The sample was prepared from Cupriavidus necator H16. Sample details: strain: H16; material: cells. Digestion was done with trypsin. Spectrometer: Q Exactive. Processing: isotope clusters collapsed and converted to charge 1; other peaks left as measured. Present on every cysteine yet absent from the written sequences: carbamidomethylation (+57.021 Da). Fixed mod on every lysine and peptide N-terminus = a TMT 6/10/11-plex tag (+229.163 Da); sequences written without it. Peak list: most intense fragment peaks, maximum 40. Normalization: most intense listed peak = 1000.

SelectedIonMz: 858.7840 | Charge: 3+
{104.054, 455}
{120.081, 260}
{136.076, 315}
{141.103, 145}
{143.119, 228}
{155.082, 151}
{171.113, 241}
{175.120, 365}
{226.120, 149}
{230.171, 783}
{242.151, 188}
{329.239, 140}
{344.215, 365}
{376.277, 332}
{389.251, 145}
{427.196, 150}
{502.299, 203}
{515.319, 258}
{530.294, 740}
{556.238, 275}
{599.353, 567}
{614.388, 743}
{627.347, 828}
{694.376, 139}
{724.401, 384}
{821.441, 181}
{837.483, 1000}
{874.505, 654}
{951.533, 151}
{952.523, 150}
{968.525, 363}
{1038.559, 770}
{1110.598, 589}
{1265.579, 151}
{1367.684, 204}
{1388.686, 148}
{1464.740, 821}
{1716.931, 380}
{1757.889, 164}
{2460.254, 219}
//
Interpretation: NWPPLMAAPGSNASGQYTIITR (99%)
Modifications: only the fixed ones; Formula: C112[13C]4H181N30[15N]O33S; Precursor error: +1.5 ppm; Explained intensity: 66%; Bonds covered: 12 of 21; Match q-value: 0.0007; Termini: one end was not made by the enzyme; Residues the ladder does not order: G10-A13, G15-I19, I20-T21
Marked peaks: 104.05 Imm-M, 136.08 Imm-Y, 155.08 int. PG, 175.12 y1, 226.12 int. APG, 230.17 cleaved tag, 344.22 b1, 389.25 y3, 427.20 int. PGSNA, 502.30 a2, 530.29 b2, 599.35 a3, 627.35 b3, 724.40 b4, 837.48 b5, 951.53 y8, 968.53 b6, 1038.56 y9, 1110.60 b8, 1367.68 y13, 1464.74 y14